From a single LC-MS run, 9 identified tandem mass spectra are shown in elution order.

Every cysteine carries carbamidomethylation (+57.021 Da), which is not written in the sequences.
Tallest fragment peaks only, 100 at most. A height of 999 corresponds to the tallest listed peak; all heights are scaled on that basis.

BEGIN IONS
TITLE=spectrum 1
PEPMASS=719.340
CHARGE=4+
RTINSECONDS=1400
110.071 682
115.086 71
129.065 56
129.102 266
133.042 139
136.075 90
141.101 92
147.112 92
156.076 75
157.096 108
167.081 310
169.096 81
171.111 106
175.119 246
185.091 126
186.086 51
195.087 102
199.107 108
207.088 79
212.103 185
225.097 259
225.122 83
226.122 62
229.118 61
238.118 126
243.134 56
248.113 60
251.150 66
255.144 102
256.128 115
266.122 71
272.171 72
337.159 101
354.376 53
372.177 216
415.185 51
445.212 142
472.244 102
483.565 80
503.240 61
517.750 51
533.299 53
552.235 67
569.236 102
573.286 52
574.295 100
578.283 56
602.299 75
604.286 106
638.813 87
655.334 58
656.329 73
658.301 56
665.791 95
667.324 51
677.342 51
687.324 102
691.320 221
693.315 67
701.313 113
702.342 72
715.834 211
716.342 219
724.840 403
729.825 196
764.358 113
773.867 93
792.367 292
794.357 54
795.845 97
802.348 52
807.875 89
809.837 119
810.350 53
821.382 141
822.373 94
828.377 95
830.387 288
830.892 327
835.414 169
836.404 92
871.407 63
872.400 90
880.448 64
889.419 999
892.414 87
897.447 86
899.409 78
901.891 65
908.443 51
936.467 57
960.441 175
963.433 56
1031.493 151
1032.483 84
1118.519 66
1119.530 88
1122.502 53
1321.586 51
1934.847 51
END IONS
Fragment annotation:
- 889.419: y8
- 110.071: immonium H
- 724.840: b13++
- 830.892: b15++ isotope
- 167.081: internal PS-H2O
- 792.367: y7
- 830.387: b15++
- 225.097: b2
- 175.119: y1
- 691.320: y6
- 716.342: b13-NH3++
- 715.834: b13-H2O++
- 212.103: internal PN
- 960.441: y9
- 1031.493: y10
- 445.212: y8++
- 821.382: b15-H2O++
- 133.042: immonium C(cam)
- 238.118: internal PSA-H2O
- 185.091: internal PS
- 256.128: internal PSA
- 764.358: b14-H2O++
- 157.096: internal PS-CO
- 199.107: internal PT
- 171.111: internal PT-CO
- 604.286: y5
- 569.236: b5
- 255.144: y2-NH3
- 337.159: y6-H2O++
- 574.295: b10++
- 141.101: internal AP-CO
- 872.400: y8-NH3
- 1119.530: y11 isotope
- 638.813: b11++
- 897.447: b8
- 225.122: internal LE-H2O
- 169.096: internal AP
- 483.565: b13+++
- 207.088: b2-H2O
- 272.171: y2
- 251.150: internal LH
- 1118.519: y11
- 871.407: y8-H2O
- 503.240: y4
- 243.134: internal LE
- 667.324: b12++
- 517.750: b9++
First choice: HSTQDKSLHLEGDPNPSAAPTSTCAPR (confident, 99%)
Share of listed intensity explained: 65%

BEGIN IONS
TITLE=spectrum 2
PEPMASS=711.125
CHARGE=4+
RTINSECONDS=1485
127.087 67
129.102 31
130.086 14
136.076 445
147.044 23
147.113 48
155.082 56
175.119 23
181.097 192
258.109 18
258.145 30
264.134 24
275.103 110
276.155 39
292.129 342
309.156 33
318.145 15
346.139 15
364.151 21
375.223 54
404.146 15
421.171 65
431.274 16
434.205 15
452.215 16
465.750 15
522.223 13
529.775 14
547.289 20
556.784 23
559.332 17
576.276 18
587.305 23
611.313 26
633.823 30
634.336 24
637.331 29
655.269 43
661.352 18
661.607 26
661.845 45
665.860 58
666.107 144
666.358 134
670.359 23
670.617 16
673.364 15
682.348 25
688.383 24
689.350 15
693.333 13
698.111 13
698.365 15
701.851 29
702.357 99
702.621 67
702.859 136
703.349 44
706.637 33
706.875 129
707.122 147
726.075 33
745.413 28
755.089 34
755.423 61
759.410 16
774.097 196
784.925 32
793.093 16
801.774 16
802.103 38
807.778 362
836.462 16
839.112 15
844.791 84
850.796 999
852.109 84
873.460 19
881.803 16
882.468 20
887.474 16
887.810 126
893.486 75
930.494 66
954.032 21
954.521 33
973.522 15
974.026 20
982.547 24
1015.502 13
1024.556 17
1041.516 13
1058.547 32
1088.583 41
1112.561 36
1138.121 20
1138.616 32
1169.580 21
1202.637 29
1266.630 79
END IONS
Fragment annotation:
- 850.796: y25+++
- 136.076: immonium Y
- 807.778: y24+++
- 292.129: b2
- 774.097: y23+++
- 707.122: prec-NH3++++ isotope
- 706.875: prec-NH3++++
- 275.103: b2-NH3
- 893.486: y26+++
- 127.087: internal PG-CO
- 421.171: b3
- 755.423: y22+++ isotope
- 155.082: internal PG
- 375.223: y3
- 147.113: y1
- 276.155: y2
- 755.089: y22+++
- 726.075: y21+++
- 784.925: y15++
- 129.102: y1-H2O
- 258.145: y2-H2O
- 637.331: b12++
- 1202.637: y24-NH3++
- 264.134: a2
- 688.383: y20+++
- 587.305: y5
- 670.359: y26++++
- 954.032: y19++
- 258.109: internal QE
- 404.146: b3-NH3
- 130.086: y1-NH3
- 522.223: b4
First choice: YQETGSIRPGAIGGSKPRQVATPDVEK (confident, 99%)
Share of listed intensity explained: 59%

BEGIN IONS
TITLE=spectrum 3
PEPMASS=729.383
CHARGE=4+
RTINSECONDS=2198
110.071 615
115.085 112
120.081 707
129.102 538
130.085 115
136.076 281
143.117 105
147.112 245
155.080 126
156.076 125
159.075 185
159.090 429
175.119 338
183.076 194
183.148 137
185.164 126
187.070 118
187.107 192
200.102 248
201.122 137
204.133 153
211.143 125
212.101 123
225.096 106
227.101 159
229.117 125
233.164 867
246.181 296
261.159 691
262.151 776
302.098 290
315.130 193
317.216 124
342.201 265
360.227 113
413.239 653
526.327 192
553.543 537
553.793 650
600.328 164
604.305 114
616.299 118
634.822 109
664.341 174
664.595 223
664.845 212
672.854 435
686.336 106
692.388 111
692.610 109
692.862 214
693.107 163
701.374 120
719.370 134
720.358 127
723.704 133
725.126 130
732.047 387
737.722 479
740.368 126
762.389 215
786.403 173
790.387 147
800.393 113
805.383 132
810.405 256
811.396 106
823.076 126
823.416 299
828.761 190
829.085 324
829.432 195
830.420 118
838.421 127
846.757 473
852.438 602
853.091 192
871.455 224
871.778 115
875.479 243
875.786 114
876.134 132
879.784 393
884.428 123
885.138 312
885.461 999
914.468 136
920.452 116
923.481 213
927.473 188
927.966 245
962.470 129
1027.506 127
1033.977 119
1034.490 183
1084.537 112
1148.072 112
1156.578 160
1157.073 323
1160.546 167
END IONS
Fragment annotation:
- 885.461: y25+++
- 233.164: a2
- 262.151: y2
- 120.081: immonium F
- 261.159: b2
- 852.438: y24+++
- 737.722: y20+++
- 672.854: y13++
- 159.090: immonium W
- 175.119: y1
- 885.138: b25+++
- 810.405: y8
- 692.862: y26++++ isotope
- 664.845: y13-NH3++ isotope
- 828.761: y23+++
- 664.341: y13-NH3++
- 600.328: y17+++
- 693.107: y26++++ 2nd isotope
- 725.126: prec-NH3++++
- 616.299: y6
- 360.227: b3
- 692.610: y26++++
First choice: FLVASADWPERAARPPSPRPPGAPESR (probable, 90%)
Share of listed intensity explained: 35%

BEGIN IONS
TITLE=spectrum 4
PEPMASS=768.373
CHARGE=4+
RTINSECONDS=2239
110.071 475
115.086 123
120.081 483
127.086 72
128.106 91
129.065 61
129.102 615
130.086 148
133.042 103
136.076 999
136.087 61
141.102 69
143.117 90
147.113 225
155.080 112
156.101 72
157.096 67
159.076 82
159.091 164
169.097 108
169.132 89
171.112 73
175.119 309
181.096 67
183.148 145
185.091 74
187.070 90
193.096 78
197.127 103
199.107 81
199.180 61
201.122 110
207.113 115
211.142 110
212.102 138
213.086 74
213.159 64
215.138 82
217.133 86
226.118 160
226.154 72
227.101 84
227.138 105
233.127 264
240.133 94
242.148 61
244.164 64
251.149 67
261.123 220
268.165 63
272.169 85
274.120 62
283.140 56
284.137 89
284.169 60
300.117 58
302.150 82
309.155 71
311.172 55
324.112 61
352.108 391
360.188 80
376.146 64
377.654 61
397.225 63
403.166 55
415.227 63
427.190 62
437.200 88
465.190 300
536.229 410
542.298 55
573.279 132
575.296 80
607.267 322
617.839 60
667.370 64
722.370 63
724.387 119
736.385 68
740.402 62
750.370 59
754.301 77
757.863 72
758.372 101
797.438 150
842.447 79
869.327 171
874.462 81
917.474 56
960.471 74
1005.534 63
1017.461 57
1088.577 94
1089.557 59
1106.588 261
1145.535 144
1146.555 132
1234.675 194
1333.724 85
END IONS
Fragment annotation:
- 136.076: immonium Y
- 129.102: y1-H2O
- 110.071: immonium H
- 1106.588: y9
- 147.113: y1
- 1234.675: y10
- 797.438: y13++
- 130.086: y1-NH3
- 573.279: y5
- 133.042: a1
- 1088.577: y9-H2O
- 1333.724: y11
- 360.188: internal PYV
- 376.146: internal DPY
- 667.370: y11++
- 1005.534: y8
- 740.402: y12-NH3++
- 274.120: internal AAM
- 617.839: y10++
- 1089.557: y9-NH3
- 300.117: internal SDP
First choice: CAHLAAMDANGYSDPYVKTYLRPDVDK (probable, 90%)
Share of listed intensity explained: 32%

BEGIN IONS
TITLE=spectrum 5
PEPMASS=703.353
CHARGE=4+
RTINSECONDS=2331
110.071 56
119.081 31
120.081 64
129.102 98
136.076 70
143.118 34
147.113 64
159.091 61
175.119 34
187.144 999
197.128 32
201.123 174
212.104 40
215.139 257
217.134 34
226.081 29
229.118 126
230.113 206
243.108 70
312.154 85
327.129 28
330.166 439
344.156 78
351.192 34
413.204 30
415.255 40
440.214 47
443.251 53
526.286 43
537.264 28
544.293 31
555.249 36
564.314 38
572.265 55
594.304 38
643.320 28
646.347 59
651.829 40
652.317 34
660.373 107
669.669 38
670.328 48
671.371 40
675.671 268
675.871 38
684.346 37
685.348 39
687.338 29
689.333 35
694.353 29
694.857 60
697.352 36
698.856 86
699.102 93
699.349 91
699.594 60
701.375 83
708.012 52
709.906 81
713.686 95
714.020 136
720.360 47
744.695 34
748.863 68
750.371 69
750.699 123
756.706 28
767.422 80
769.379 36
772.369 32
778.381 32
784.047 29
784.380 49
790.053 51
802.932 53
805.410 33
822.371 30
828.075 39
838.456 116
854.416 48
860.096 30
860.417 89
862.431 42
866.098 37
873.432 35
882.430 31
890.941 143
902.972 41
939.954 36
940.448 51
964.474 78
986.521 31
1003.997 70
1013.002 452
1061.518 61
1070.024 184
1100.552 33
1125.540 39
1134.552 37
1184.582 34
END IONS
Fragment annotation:
- 187.144: a2
- 1013.002: y20++
- 330.166: b3
- 675.671: y20+++
- 215.139: b2
- 230.113: internal TQ
- 1070.024: y21++
- 201.123: internal ID-CO
- 890.941: y18++
- 714.020: y21+++ isotope
- 229.118: internal ID
- 129.102: y1-H2O
- 713.686: y21+++
- 699.102: prec-NH3++++
- 699.349: prec-NH3++++ isotope
- 698.856: prec-H2O++++
- 312.154: b3-H2O
- 701.375: y6
- 964.474: y19++
- 344.156: internal TQN
- 243.108: internal QN
- 1003.997: y20-H2O++
- 748.863: y15++
- 147.113: y1
- 120.081: immonium F
- 1061.518: y21-NH3++
- 699.594: prec-NH3++++ 2nd isotope
- 110.071: immonium H
- 443.251: b4
- 790.053: y23+++
- 720.360: y14++
- 526.286: b5-H2O
- 862.431: y17++
- 651.829: y13++
- 415.255: a4
- 212.104: internal NP
- 1125.540: y22-NH3++
- 564.314: y5
- 594.304: y18+++
- 684.346: y6-NH3
- 866.098: y25+++
- 769.379: b7-NH3
- 873.432: y8
- 351.192: y6++
- 1184.582: y23++
- 1100.552: y11
- 805.410: b15++
- 197.128: b2-H2O
- 882.430: y18-NH3++
- 986.521: y9
- 544.293: b5
- 643.320: y19+++
First choice: TIDLTQNPFGNLGHTTGGLGDHAMSKK (confident, 99%)
Share of listed intensity explained: 71%

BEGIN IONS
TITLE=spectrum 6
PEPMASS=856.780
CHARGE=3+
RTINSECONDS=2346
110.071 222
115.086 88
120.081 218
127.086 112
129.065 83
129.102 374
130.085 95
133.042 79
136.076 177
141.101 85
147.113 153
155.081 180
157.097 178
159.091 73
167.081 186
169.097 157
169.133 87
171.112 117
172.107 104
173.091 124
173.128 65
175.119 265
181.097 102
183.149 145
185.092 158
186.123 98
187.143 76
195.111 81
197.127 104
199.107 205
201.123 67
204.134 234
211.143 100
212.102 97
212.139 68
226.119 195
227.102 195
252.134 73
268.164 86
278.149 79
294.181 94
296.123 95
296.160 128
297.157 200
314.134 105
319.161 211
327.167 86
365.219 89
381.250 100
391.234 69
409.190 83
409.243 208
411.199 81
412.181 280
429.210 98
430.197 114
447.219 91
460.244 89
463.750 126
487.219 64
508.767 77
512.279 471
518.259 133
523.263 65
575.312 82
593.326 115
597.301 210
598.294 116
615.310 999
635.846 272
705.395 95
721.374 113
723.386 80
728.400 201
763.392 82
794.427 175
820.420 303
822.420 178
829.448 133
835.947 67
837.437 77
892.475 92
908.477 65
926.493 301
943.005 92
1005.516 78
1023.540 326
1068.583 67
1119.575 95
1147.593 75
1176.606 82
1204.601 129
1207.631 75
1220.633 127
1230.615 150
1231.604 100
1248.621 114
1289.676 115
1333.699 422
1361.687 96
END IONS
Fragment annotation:
- 615.310: y6
- 512.279: y10++
- 1333.699: a15
- 129.102: y1-H2O
- 1023.540: y10
- 926.493: y9
- 412.181: internal PAQD
- 204.134: y2
- 319.161: y3
- 597.301: y6-H2O
- 409.243: internal PPTL
- 728.400: y7
- 297.157: internal PAQ
- 226.119: internal PGA
- 822.420: b10
- 794.427: a10
- 147.113: y1
- 1230.615: b14-H2O
- 518.259: y5
- 829.448: y8
- 296.160: internal TPP
- 1220.633: y25++
- 463.750: y9++
- 593.326: internal PSPPTL
- 1248.621: b14
- 430.197: y4-NH3
- 721.374: b9
- 429.210: y4-H2O
- 186.123: y2-H2O
- 212.102: internal GGP
- 1361.687: b15
- 130.085: y1-NH3
- 447.219: y4
- 460.244: b11++
- 129.065: b2
- 411.199: b6
- 278.149: internal TPP-H2O
- 508.767: b12++
- 1207.631: y12
- 908.477: y9-H2O
First choice: AGGPGAGPRTPPMTLPSPPTLPAQDGK (confident, 99%)
Share of listed intensity explained: 52%

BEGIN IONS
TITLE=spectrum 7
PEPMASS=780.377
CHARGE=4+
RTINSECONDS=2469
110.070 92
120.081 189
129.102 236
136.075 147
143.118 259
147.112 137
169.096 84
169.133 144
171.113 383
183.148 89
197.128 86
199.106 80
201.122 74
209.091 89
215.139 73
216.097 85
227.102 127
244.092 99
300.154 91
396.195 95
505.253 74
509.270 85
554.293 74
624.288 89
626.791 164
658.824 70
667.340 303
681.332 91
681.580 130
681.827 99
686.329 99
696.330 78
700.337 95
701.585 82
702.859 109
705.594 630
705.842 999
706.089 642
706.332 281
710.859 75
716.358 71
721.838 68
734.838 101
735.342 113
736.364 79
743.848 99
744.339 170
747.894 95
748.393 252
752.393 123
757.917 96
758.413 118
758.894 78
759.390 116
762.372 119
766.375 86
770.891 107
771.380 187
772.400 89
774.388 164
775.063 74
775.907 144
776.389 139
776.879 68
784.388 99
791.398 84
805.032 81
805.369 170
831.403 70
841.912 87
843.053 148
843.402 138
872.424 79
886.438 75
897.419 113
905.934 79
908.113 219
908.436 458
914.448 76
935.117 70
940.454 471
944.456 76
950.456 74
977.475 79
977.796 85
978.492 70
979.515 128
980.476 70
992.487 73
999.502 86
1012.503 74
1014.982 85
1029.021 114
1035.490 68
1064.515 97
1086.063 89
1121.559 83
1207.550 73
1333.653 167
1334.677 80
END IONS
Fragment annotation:
- 705.842: y24++++ isotope
- 706.089: y24++++ 2nd isotope
- 705.594: y24++++
- 940.454: y24+++
- 171.113: b2
- 667.340: y11++
- 143.118: a2
- 129.102: y1-H2O
- 908.113: y23+++
- 120.081: immonium F
- 805.369: y20+++ isotope
- 1333.653: y11
- 147.112: y1
- 979.515: y8
- 752.393: y6
- 897.419: y15-NH3++
- 784.388: y13++
- 110.070: immonium H
- 300.154: b3
- 624.288: y5
- 841.912: y14++
- 1014.982: y17++
- 509.270: y4
- 805.032: y20+++
- 905.934: y15++
- 710.859: y12++
- 554.293: y9++
- 658.824: y11-NH3++
First choice: VAEPPVICSHFAQDFSPEQNIKDSFQK (confident, 99%)
Share of listed intensity explained: 45%

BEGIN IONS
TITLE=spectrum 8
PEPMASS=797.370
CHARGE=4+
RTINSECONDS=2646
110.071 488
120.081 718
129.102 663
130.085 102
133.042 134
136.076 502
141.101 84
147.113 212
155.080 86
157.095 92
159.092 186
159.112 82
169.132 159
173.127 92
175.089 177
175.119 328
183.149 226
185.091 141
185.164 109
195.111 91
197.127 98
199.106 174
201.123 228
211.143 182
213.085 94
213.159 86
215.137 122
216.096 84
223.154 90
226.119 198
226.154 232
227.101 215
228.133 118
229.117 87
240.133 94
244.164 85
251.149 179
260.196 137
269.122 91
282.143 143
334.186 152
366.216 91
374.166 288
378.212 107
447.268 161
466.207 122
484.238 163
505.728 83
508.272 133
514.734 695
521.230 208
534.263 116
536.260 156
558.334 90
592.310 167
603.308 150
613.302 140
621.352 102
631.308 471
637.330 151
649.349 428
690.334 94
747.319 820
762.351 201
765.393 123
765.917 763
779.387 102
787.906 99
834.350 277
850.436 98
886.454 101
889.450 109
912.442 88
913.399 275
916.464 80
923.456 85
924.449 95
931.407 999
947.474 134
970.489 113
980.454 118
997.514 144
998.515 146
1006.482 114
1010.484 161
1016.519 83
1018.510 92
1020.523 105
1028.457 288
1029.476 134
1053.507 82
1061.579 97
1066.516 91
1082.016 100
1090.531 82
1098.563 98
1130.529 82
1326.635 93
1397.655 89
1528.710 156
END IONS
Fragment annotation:
- 931.407: y7
- 747.319: y5
- 120.081: immonium F
- 514.734: y8++
- 136.076: immonium Y
- 110.071: immonium H
- 631.308: internal PKEEF
- 649.349: b6
- 175.119: y1
- 1028.457: y8
- 374.166: y5++
- 834.350: y6
- 913.399: y7-H2O
- 226.154: internal PK
- 201.123: internal LS
- 183.149: internal LP-CO
- 227.101: internal PE
- 521.230: y3
- 159.092: immonium W
- 211.143: internal LP
- 251.149: internal HL
- 175.089: a2
- 199.106: internal PE-CO
- 484.238: internal PKEE
- 447.268: internal PVHL
- 169.132: internal PV-CO
- 536.260: b5
- 1528.710: b13
- 334.186: internal PVH
- 282.143: internal PPS
- 185.091: internal PS
- 133.042: immonium C(cam)
- 508.272: a5
- 466.207: y7++
- 1006.482: b17++
- 621.352: a6
- 197.127: internal PV
- 690.334: b12-H2O++
- 173.127: internal LS-CO
- 157.095: internal PS-CO
- 195.111: internal PP
- 223.154: internal HL-CO
- 1397.655: b12
- 505.728: y8-H2O++
First choice: MAPVHLPLSCYQMPKEEFPPSPECWR (probable, 90%)
Share of listed intensity explained: 60%

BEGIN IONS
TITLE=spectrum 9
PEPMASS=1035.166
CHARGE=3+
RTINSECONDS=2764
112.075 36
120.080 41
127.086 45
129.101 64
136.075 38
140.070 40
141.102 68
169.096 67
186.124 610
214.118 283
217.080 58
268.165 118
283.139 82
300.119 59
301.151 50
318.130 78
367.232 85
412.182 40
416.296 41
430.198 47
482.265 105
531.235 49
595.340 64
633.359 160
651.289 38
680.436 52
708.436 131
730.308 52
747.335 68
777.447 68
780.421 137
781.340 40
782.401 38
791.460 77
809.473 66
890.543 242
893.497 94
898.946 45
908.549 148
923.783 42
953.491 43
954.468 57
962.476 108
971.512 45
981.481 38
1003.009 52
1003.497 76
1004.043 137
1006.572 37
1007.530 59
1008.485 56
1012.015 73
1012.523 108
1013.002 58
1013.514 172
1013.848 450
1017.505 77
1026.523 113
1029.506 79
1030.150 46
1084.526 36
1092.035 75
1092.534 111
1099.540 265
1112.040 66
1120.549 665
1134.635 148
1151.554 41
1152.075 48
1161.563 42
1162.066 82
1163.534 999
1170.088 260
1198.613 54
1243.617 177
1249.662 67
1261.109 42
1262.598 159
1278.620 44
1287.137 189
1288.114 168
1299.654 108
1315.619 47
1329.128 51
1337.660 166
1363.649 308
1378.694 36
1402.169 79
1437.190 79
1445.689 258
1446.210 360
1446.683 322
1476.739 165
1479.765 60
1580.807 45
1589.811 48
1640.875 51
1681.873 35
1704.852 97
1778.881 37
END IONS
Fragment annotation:
- 1120.549: y19++
- 186.124: a2
- 214.118: b2
- 1170.088: y20++
- 1445.689: y25++
- 1287.137: y22++
- 1243.617: y21++
- 1337.660: y23++
- 633.359: y5
- 1134.635: y9
- 780.421: y6
- 1092.534: y18++ isotope
- 962.476: y16++
- 1012.523: y17++ isotope
- 893.497: y7
- 283.139: b3-H2O
- 1162.066: y20-NH3++ isotope
- 1437.190: y25-NH3++
- 1029.506: prec-NH3+++
- 1402.169: y24++
- 318.130: internal SET
- 1003.497: y17-NH3++
- 1092.035: y18++
- 1012.015: y17++
- 747.335: b7-H2O
- 1249.662: y10
- 1112.040: y19-NH3++
- 129.101: y1-H2O
- 1479.765: y12
- 300.119: internal SET-H2O
- 217.080: internal SE
- 1003.009: y17-H2O++
- 1329.128: y23-NH3++
- 301.151: b3
- 531.235: b5
- 430.198: b4
- 1580.807: y13
- 1278.620: y22-NH3++
- 953.491: y16-H2O++
- 1161.563: y20-NH3++
- 120.080: immonium F
- 416.296: y3
- 412.182: b4-H2O
- 782.401: y13-NH3++
- 1006.572: y8
- 1778.881: y15-NH3
- 1378.694: y11
- 1681.873: y14
First choice: NVSETSFVGCVQNTTTEDQLLFGCRLK (confident, 99%)
Share of listed intensity explained: 46%

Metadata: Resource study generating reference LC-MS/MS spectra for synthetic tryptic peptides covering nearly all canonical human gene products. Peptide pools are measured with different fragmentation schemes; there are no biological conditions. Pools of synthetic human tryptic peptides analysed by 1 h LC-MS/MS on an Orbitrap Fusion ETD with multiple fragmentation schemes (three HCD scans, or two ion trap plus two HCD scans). Sample conditions: run type: standard. Fragmentation type: HCD. Material: synthetic peptides.